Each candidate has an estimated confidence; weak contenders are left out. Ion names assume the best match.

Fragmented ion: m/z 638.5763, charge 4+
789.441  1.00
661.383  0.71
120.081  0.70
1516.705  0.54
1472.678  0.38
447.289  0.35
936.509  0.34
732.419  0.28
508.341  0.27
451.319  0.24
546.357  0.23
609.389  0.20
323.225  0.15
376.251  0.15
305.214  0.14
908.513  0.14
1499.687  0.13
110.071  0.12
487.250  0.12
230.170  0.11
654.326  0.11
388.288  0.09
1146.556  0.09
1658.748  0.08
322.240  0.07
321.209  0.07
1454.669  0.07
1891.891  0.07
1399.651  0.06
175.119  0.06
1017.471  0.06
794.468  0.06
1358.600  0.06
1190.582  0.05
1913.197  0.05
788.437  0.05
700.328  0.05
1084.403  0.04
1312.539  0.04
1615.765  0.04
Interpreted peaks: y1 451.319, y2 508.341, y3 609.389, y5 794.468, y11 1516.705, y12 1615.765, b1 376.251, b2 447.289, b3 546.357, b4 661.383, b5 732.419, b6 789.441, b7 936.509, b11 1399.651, b13 1658.748, y11-NH3 1499.687, a7 908.513, imm(F) 120.081, cleaved tag 305.214
Call: [+304.2071]-AAVDAGFVPNDMQVGQTGK[+304.2071] with a calcium ion in place of two protons (+37.947 Da); the site is not settled [highly likely]
Source protein: Electron transfer flavoprotein subunit alpha, mitochondrial (Etfa, Q99LC5) | Protein's organism: Mus musculus

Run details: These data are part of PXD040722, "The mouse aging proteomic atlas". This one is from Mus musculus. Experimental condition: strain: C57BL/6J; genotype: wild type; mixed in run: ages 6, 15, 24 and 30 months. Cleavage enzyme: trypsin. Mass spectrometer: Orbitrap Fusion Lumos.